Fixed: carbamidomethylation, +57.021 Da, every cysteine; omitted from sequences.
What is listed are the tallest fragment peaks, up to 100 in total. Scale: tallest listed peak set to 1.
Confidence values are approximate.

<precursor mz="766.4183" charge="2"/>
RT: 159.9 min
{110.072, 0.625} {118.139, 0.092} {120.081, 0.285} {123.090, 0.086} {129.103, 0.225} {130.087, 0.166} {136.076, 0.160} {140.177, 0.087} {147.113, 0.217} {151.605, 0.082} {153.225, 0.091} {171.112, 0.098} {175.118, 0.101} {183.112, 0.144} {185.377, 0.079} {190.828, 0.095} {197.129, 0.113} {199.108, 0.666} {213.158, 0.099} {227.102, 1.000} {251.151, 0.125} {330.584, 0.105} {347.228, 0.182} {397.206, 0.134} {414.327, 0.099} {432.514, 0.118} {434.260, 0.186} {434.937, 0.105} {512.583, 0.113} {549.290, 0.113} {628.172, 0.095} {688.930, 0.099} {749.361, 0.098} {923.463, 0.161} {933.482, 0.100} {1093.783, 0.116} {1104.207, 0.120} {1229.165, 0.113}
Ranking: {"PEIGLVSSSLDSSIK": "99%"}
Modified residues: none | Molecular formula: C66H114N16O25 | Precursor error: +5.2 ppm | Intensity explained: 49% | Cleavages seen: 7 of 14 | Species: Chlamydomonas reinhardtii | Precursor neutral mass: 1530.822 Da | Residues whose order the peaks leave open: P1-E2, I3-G4, L5-V6, S7-L10, S13-I14
Annotation: 147.113 [y1+], 347.228 [y3+], 434.260 [y4+], 549.290 [y5+], 923.463 [y9+], 227.102 [b2+], 397.206 [b4+], 129.103 [y1-H2O+], 130.087 [y1-NH3+], 199.108 [a2+], 171.112 [int(IG)], 213.158 [int(LV)]

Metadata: Sample species: Chlamydomonas reinhardtii. The sample: strain: M32; genotype: wild type; material: isolated cilia. The enzyme used for digestion was trypsin. Spectra were recorded on Q Exactive HF using HCD fragmentation.